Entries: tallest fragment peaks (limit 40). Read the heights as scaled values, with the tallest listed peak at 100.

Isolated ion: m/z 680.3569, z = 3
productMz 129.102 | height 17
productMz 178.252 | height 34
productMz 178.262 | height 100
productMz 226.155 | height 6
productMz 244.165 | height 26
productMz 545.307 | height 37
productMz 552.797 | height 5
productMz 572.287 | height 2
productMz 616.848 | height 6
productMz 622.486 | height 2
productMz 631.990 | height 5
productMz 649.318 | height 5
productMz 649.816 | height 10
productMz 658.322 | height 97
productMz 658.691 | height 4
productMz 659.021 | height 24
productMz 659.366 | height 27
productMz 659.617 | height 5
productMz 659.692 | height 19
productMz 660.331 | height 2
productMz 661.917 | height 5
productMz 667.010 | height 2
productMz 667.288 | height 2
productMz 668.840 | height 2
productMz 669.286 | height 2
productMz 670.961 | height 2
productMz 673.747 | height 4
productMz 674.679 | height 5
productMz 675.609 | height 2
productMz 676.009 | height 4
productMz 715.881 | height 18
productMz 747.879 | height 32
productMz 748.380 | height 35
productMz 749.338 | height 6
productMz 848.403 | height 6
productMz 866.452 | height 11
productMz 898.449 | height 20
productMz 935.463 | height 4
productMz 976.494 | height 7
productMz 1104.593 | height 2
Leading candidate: WRYNEVKKKM[Oxidation]DPGFPK
Confidence in the match: confident, 99%
Modified residues: oxidation on M10; Mass error: +1.5 ppm; Matched intensity: 40%; Cleavages seen: 8 of 15; Protein match: 72 kDa type IV collagenase (MMP2, P08253); Position in protein: 589-604; Organism: Homo sapiens; Observed mass: 2038.049 Da
Fragment assignments:
129.102 y1-H2O
226.155 y2-H2O
244.165 y2
545.307 y5
552.797 b8 2+
616.848 b9 2+
659.021 parent-CH4SO 3+
660.331 y6
674.679 parent-NH3 3+
747.879 b11 2+
748.380 b11 2+ isotope
749.338 b5
848.403 b6
898.449 b14 2+
935.463 y8
976.494 b7
1104.593 b8

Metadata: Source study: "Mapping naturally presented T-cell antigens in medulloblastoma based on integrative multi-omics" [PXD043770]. Organism: Homo sapiens. Experimental condition: material: brain tumor tissue; clinical group: medulloblastoma; extract: HLA class II immunoprecipitation (Tü39 and L243). These are peptides measured without any protease digest. Fragment spectra were generated by HCD and measured on Orbitrap Fusion Lumos.